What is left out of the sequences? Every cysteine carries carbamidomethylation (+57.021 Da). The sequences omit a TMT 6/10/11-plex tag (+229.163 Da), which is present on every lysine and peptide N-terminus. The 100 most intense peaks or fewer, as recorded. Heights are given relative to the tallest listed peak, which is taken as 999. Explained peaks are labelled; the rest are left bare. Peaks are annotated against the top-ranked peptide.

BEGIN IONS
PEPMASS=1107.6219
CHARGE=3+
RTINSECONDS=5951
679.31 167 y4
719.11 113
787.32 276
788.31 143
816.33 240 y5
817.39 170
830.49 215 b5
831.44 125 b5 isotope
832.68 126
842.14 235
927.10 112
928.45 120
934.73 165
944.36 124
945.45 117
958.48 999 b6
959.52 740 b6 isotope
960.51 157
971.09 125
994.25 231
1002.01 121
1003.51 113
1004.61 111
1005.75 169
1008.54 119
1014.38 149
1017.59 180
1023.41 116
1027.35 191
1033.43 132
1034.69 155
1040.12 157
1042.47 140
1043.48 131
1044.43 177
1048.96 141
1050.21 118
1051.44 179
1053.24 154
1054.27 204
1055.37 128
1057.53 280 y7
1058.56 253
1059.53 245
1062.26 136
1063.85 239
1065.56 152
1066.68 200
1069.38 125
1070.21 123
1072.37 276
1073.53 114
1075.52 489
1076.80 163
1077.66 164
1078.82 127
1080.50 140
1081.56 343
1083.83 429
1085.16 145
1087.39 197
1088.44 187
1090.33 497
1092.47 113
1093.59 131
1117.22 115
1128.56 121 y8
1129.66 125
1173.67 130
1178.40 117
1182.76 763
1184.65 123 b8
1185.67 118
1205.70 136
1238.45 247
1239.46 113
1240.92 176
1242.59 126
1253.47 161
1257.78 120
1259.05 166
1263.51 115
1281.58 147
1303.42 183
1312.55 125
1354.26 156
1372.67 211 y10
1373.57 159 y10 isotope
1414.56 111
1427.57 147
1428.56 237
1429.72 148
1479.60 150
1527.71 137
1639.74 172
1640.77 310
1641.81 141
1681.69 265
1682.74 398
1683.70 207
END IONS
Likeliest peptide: TWVTLQPEQTILPLVDEALQHTTTK
Confidence in the match: confident
Next best: none
Mods: only the fixed ones
Chemical formula: C145[13C]8H248N34[15N]2O45
Calculated monoisotopic mass: 3319.8433 Da
Mass error: +0.2 ppm
Cleavages seen: 8 of 24
Precursor neutral mass: 3319.844 Da
Stretches of unproven order: T1-L5, P7-E8, Q9-V15, D16-E17, L19-Q20, T22-K25

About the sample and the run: The sample comes from Sus scrofa domesticus. The sample: material: lung tissue; tmt mix: control and hydrogen sulfide inhalation lung samples; fraction: fraction 4. Peptides were generated by digestion with trypsin. Data were collected with CID fragmentation on Orbitrap Fusion Lumos. Fragment masses are of low resolution, good to about 0.5 m/z.